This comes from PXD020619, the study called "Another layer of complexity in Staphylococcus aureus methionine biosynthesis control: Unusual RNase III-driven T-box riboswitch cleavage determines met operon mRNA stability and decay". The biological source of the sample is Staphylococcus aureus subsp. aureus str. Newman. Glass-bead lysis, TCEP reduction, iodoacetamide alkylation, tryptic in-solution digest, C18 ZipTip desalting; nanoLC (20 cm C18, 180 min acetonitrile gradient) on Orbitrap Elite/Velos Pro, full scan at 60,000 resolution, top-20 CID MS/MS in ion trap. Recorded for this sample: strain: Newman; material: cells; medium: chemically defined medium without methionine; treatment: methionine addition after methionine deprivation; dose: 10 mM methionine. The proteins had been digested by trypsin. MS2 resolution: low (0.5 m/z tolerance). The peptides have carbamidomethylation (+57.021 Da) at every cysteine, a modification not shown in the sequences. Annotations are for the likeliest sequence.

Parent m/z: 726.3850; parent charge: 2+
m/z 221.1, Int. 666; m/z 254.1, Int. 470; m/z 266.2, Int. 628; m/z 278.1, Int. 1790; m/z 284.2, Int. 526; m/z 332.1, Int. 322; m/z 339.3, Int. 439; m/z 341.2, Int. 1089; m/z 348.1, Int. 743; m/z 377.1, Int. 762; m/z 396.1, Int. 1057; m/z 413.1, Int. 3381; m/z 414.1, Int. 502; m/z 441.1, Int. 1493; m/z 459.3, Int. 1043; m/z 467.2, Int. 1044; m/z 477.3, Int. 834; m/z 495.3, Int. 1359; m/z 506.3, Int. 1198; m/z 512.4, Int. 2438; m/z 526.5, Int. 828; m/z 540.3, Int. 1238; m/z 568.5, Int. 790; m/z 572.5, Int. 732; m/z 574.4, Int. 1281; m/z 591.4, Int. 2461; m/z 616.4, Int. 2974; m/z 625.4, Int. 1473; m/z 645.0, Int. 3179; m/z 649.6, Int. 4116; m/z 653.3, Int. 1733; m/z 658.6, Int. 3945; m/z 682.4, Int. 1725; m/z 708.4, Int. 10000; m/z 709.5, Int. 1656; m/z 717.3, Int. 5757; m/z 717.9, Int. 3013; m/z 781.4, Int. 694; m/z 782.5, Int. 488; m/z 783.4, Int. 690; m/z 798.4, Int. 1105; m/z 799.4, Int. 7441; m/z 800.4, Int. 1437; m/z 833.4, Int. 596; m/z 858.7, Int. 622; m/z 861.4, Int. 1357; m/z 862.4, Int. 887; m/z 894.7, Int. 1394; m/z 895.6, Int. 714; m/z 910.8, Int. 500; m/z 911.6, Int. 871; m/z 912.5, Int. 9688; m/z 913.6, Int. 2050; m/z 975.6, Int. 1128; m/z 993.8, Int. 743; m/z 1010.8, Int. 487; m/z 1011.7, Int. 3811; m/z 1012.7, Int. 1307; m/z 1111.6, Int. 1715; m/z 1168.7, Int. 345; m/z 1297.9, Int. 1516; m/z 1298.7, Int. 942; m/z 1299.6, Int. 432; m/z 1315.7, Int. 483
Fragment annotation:
y(2) +EK[Label:13C(6)15N(2)] 284.2
y(3) +G 341.2
y(4) +K[Label:13C(6)15N(2)] 477.3
y(5) +N 591.4
y(7) +AH 799.4
y(8) +L 912.5
y(9) +V 1011.7
y(9) 2+ 506.3
y(11) 2+ +GY 616.4
y(12) 2+ +G 645.0
b(2) +YG 221.1
b(3) +G 278.1
b(4) +Y 441.1
b(5) +V 540.3
b(6) +L 653.3
b(8) +AH 861.4
b(9) +N 975.6
b(10) +K[Label:13C(6)15N(2)] 1111.6
b(11) +G 1168.7
b(12) 2+ +E 649.6
y(2)-H2O 266.2
y(4)-H2O 459.3
y(5)-NH3 574.4
y(7)-H2O 781.4
a(4) 413.1
a(6) 625.4
a(8) 833.4
precursor-H2O 2+ 717.3
y(7) M+1 800.4
b(8) M+1 862.4
y(8) M+1 913.6
y(9) M+1 1012.7
Call: YGGYVLAHNK[Label:13C(6)15N(2)]GEK[Label:13C(6)15N(2)] (99%)
Mods: a heavy SILAC label on K10 and a heavy SILAC label on K13; Chemical formula: C53[13C]12H98N14[15N]4O19; Theoretical neutral mass: 1450.7540 Da; Error: +1.0 ppm; Protein's organism: Staphylococcus aureus; Observed mass: 1450.755 Da